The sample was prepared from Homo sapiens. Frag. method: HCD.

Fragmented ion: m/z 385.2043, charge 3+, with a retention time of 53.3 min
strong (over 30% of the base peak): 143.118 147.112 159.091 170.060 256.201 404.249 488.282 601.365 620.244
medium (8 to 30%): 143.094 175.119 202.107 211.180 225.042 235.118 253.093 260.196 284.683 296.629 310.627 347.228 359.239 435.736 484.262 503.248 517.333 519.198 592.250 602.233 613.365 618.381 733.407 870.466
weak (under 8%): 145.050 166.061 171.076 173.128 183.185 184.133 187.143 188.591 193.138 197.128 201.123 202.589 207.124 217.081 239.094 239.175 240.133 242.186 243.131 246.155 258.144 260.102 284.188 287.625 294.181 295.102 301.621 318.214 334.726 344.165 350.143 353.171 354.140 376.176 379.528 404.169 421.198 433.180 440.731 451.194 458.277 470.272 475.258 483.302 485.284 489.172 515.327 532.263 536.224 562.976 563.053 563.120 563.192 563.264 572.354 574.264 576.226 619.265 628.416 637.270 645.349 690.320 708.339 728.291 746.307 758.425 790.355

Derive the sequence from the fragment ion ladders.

The precursor at m/z 385.2043, charge 3+, has a neutral mass of 1152.591 Da.

Stepping through the y ions from the C-terminus, beginning from water plus a proton (19.018):
y1 147.112: +128.094 = K
y2 260.196: +113.084 = L/I
y3 347.228: +87.032 = S
y4 404.249: +57.021 = G
y5 517.333: +113.084 = L/I
y6 618.381: +101.048 = T
y7 733.407: +115.026 = D
y8 870.466: +137.059 = H
The last y ion falls 283.13 short of MH+, which corresponds to a gap that could be P + W

For the b series, read from the N-terminus and start from a proton (1.007):
b ion 421.198: +420.191 = unidentified residues
b ion 536.224: +115.026 = D
b ion 637.270: +101.046 = T

These singly charged ions give only part of the sequence: <gap 283.13>HDTLGSLK. Mass does not tell L from I, so L stands for either.

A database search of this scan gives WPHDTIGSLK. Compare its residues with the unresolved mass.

- WP: calculated 283.132, observed 283.13
Whole peptide: calculated 1152.593 Da, measured 1152.591.

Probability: 0.99
Assignments: y(1)+ 147.112, immonium W 159.091, internal IGS-H2O 240.133, y(2)-H2O+ 242.186, internal IGS 258.144, y(2)+ 260.196, y(3)+ 347.228, internal PHD 350.143, internal HDT 354.140, parent-NH3+++ 379.528, y(4)+ 404.249, b(3)+ 421.198, y(8)++ 435.736, internal PHDT 451.194, y(9)-H2O++ 475.258, y(9)++ 484.262, y(5)+ 517.333, b(4)+ 536.224, y(6)+ 618.381, b(5)-H2O+ 619.265, b(5)+ 637.270, y(7)+ 733.407, y(8)+ 870.466